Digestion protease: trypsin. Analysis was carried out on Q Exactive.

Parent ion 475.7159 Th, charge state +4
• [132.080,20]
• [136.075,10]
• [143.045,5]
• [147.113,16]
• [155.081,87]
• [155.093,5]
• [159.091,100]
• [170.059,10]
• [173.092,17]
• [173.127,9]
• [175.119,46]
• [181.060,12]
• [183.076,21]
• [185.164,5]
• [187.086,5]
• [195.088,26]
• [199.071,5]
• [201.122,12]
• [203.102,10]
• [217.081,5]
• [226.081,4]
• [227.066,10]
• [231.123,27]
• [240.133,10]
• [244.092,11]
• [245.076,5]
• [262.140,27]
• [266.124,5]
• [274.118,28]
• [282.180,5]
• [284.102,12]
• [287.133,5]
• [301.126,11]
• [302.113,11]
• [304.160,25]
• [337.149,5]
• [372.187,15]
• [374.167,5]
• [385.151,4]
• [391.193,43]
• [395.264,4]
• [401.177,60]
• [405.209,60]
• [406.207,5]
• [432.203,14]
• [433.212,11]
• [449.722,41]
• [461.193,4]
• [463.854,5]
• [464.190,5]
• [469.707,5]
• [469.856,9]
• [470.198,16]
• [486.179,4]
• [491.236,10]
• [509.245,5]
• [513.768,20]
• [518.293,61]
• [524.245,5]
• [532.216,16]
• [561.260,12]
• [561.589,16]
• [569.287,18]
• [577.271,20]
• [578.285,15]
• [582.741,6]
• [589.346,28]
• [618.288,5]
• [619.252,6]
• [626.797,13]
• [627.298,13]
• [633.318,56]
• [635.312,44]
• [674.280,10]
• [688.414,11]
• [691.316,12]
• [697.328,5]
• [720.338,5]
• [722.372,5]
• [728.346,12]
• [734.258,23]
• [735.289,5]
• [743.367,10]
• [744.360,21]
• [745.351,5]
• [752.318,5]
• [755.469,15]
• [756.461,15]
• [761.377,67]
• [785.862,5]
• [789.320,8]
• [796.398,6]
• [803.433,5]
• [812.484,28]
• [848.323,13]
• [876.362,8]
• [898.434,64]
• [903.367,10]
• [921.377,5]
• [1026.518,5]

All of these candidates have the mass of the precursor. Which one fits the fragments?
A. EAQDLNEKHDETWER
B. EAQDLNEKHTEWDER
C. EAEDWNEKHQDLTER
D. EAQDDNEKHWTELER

Result: C, EAEDWNEKHQDLTER.

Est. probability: 99%
Peak annotations:
* 159.091 = imm(W)
* 173.092 = a2+
* 175.119 = y1+
* 183.076 = b2-H2O+
* 217.081 = int ED-CO
* 226.081 = int NE-H2O
* 227.066 = int ED-H2O
* 244.092 = int NE
* 245.076 = int ED
* 266.124 = int HQ
* 274.118 = int DW-CO
* 287.133 = y2-NH3+
* 301.126 = int WN
* 302.113 = int DW
* 304.160 = y2+
* 372.187 = y6-H2O++
* 405.209 = y3+
* 449.722 = y7++
* 509.245 = int NEKH
* 513.768 = y8++
* 518.293 = y4+
* 524.245 = y12+++
* 569.287 = y9-H2O++
* 578.285 = y9++
* 626.797 = y10-NH3++
* 627.298 = y10-NH3++ isotope
* 633.318 = y5+
* 635.312 = y10++
* 728.346 = y11++
* 743.367 = y6-H2O+
* 761.377 = y6+
* 785.862 = y12++
* 898.434 = y7+